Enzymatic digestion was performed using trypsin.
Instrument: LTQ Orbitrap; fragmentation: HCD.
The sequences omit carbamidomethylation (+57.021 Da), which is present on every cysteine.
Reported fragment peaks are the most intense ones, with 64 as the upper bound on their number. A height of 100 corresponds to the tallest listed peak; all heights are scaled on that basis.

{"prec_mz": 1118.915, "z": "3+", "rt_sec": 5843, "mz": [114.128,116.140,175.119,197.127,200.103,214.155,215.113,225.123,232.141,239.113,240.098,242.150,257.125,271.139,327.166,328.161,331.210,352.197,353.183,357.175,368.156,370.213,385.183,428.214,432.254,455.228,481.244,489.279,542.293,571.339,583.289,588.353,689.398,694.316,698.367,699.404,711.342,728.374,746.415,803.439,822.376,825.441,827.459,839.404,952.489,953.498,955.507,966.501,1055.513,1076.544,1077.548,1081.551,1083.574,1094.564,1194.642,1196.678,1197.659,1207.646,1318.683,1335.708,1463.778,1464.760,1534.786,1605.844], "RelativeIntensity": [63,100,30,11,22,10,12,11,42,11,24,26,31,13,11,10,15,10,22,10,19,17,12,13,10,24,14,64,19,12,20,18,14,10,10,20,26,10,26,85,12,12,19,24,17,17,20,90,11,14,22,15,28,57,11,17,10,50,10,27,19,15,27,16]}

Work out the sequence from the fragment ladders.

Taking the precursor at m/z 1118.915 with its charge of 3+, we get a neutral mass of 3353.723 Da.

y series, read from the C-terminus, beginning at water plus a proton (19.018):
y1 175.119: +156.101 = R
y2 232.141: +57.022 = G
y3 331.210: +99.069 = V
y4 432.254: +101.044 = T
y5 489.279: +57.025 = G
y6 588.353: +99.074 = V
y7 689.398: +101.045 = T
y8 746.415: +57.017 = G
y9 803.439: +57.024 = G
y10 966.501: +163.062 = Y
y11 1094.564: +128.063 = Q
y12 1207.646: +113.082 = L/I
y13 1335.708: +128.062 = Q
y14 1463.778: +128.070 = Q
y16 1605.844: +142.066 = maybe A + A
MH+ - last y ion: 1748.89 = a stretch that the mass alone does not identify

b ions, from the N-terminus, starting at a proton (1.007):
b? 825.441: +824.434 = a stretch that the mass alone does not identify
b? 953.498: +128.057 = Q
b? 1081.551: +128.053 = Q
b? 1194.642: +113.091 = L/I

b 1194.642 plus y 1605.844 differs from the neutral mass plus two protons by 555.25 = a stretch that the mass alone does not identify

Partial sequence: <824.434>QQL<555.25><142.066>QQLQYGGTVGTVGR. L stands for leucine or isoleucine, which have the same mass.

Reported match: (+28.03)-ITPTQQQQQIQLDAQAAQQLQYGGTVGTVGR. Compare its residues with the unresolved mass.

The gap of 824.434 is (+28.03)-ITPTQQQ, calculated 824.439.
The gap of 555.25 is QLDAQ, calculated 555.265.
The gap of 142.066 is AA, calculated 142.074.
The whole peptide comes to 3353.733 Da, against 3353.723 measured.

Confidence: 0.90
Peak identities: {"966.50": "y10", "803.44": "y9", "489.28": "y5", "114.13": "a1", "1094.56": "y11", "1207.65": "y12", "232.14": "y2", "257.13": "QQ internal", "175.12": "y1", "1534.79": "y15", "1335.71": "y13", "242.15": "QI internal", "711.34": "PTQQQQ internal", "746.42": "y8", "455.23": "PTQQ internal", "200.10": "AQ internal", "1077.55": "y11-NH3", "583.29": "PTQQQ internal", "1463.78": "y14", "588.35": "y6", "953.50": "b8", "1605.84": "y16", "331.21": "y3", "1081.55": "b9", "689.40": "y7", "1076.54": "y11-H2O", "428.21": "TPTQ internal", "271.14": "AQA internal", "385.18": "QQQ internal", "215.11": "y2-NH3", "825.44": "b7", "1194.64": "b10", "327.17": "PTQ internal", "214.16": "QI-CO internal", "1318.68": "y13-NH3", "357.18": "QLD internal", "328.16": "AQQ internal", "432.25": "y4"}